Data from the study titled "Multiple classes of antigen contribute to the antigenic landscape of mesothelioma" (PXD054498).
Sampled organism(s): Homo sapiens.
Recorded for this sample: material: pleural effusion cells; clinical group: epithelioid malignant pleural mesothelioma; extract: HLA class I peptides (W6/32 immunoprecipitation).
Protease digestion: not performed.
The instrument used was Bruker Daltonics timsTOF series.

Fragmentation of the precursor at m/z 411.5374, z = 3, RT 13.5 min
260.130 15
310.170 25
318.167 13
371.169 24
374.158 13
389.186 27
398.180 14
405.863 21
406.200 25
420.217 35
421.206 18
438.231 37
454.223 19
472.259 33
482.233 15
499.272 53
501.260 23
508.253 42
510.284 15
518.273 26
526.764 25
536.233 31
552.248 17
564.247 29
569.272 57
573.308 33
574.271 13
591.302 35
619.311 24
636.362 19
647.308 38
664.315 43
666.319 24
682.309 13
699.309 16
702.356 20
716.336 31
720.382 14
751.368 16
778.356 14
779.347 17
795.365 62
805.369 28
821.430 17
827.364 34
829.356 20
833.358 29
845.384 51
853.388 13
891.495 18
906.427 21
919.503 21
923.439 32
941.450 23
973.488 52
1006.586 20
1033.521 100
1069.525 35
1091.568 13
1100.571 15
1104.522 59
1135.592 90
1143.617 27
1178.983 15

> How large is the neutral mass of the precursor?
The value is 1231.590 Da, the product of (m/z − 1.00728) and 3.

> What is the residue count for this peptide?
9 residues long.

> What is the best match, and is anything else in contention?
KMKEFMQKY
ID confidence: 0.99

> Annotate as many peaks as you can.
y2 = 310.17, y3 = 438.23, y4 = 569.27, y5 = 716.34, y6 = 845.38, y7 = 973.49, y8 = 1104.52, b6 = 795.37, b6^2+ = 398.18, b7 = 923.44, y3-H2O = 420.22, y3-NH3 = 421.21, y4-NH3 = 552.25, y5-NH3 = 699.31, y6-H2O = 827.36, b4-H2O = 499.27, b5-NH3 = 647.31, b6-NH3 = 778.36, b6-H2O^2+ = 389.19, b7-NH3 = 906.43, b8-H2O = 1033.52, precursor-NH3^3+ = 405.86, precursor-NH3^3+ isotope = 406.20

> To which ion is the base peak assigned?
The peak at m/z 1033.521 is assigned to b8-H2O, which represents the first 8 residues (KMKEFMQK), charge 1+ after loss of water.

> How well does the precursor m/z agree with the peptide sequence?
The calculated m/z equals 411.5437; accordingly, the error equals -15.4 ppm.